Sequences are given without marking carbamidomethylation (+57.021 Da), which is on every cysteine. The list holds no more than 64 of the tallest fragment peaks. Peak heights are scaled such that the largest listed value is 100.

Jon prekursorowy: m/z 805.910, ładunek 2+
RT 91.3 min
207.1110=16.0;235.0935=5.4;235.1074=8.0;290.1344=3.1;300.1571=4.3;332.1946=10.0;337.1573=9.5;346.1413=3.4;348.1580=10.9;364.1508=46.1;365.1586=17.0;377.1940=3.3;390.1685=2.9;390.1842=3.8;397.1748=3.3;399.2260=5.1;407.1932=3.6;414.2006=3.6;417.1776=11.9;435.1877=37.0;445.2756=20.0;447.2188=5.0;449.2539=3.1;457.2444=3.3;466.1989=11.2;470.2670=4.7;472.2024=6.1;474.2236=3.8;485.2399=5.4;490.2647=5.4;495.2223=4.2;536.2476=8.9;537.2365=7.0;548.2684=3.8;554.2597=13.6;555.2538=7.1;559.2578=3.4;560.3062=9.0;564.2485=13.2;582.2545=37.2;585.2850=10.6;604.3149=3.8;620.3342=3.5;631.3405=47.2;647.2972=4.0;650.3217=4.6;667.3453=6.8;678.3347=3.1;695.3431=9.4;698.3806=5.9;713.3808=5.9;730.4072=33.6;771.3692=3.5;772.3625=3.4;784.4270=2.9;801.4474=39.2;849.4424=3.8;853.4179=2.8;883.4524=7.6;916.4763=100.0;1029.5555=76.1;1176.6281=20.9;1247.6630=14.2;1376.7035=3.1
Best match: SFEAFIDAVADLNAK, probability 99%
Theoretical neutral mass: 1609.7988 Da
Explained intensity: 77%
Bond coverage: 11 of 14
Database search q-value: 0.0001
Precursor neutral mass: 1609.805 Da
Residues the ladder does not order: S1-F2, N13-K15
Fragment assignments:
* 207.1110 = a2
* 235.1074 = b2
* 300.1571 = IDA internal
* 332.1946 = y3
* 346.1413 = b3-H2O
* 348.1580 = FEA internal
* 364.1508 = b3
* 399.2260 = IDAV internal
* 407.1932 = a4
* 414.2006 = ADLN internal
* 417.1776 = b4-H2O
* 435.1877 = b4
* 445.2756 = y4
* 495.2223 = FEAF internal
* 554.2597 = a5
* 560.3062 = y5
* 564.2485 = b5-H2O
* 582.2545 = b5
* 631.3405 = y6
* 667.3453 = a6
* 695.3431 = b6
* 713.3808 = y7-NH3
* 730.4072 = y7
* 784.4270 = y8-NH3
* 801.4474 = y8
* 916.4763 = y9
* 1029.5555 = y10
* 1176.6281 = y11
* 1247.6630 = y12
* 1376.7035 = y13

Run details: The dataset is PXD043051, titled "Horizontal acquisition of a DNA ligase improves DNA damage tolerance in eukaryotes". The sample was obtained from Adineta vaga. Sample conditions: material: whole animal soluble protein extract. The protease here was trypsin. MS/MS acquired on timsTOF Pro.